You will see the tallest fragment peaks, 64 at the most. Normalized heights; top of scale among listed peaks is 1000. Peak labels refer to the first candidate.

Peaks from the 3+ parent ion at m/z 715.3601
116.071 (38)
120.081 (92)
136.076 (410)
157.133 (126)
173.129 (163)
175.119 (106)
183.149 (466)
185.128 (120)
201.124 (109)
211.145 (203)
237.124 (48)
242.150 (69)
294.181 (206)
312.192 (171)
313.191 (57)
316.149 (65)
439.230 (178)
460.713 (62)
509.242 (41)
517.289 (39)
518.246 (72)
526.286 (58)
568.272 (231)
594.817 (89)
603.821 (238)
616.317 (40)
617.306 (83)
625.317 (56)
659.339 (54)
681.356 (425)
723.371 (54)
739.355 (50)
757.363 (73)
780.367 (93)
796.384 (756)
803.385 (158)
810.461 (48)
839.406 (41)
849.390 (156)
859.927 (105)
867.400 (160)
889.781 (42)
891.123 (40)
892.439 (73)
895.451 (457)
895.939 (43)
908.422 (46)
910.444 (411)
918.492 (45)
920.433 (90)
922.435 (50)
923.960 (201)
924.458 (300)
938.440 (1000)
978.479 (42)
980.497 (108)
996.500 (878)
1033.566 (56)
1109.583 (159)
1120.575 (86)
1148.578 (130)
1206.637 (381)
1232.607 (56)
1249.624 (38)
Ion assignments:
175.119: y1 +R
439.230: y3 +YT
568.272: y4 +E
681.356: y5 +I
796.384: y6 +D
895.451: y7 +V
996.500: y8 +T
1109.583: y9 +I
1206.637: y10 +P
603.821: y10++
617.306: b5
780.367: b6 +Y
867.400: b7 +S
938.440: b8 +A
518.246: b9++ +P
1148.578: b10 +I
1249.624: b11 +T
625.317: b11++
594.817: y10-H2O++
849.390: b7-H2O
920.433: b8-H2O
460.713: b8-H2O++
509.242: b9-H2O++
1232.607: b11-NH3
616.317: b11-H2O++
839.406: a7
910.444: a8
1120.575: a10
173.129: int. TV-CO
183.149: int. PI-CO
201.124: int. TV
211.145: int. PI
294.181: int. PIT-H2O
312.192: int. PIT
316.149: int. TVD
526.286: int. PITVD
136.076: imm(Y)
Likeliest peptide: LRDMTYSAPITVDIEYTR
P(correct): 99%
Calculated monoisotopic mass: 2143.0620 Da | Intensity explained: 79% | Protein match: DNA-directed RNA polymerase III subunit RPC2 (POLR3B, Q9NW08) | Taxon: Homo sapiens | Stretches of unproven order: L1-T5, Y16-T17

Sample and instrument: Sample: Homo sapiens. Sample details: extract: whole proteome; method: triplex SILAC (light/medium/heavy), basic reversed-phase fractionation, Q Exactive; silac mix: light DMSO, medium lenalidomide 1 uM, heavy lenalidomide 10 uM; fraction: 09. The proteins underwent trypsin digestion. Precursor fragmentation: HCD.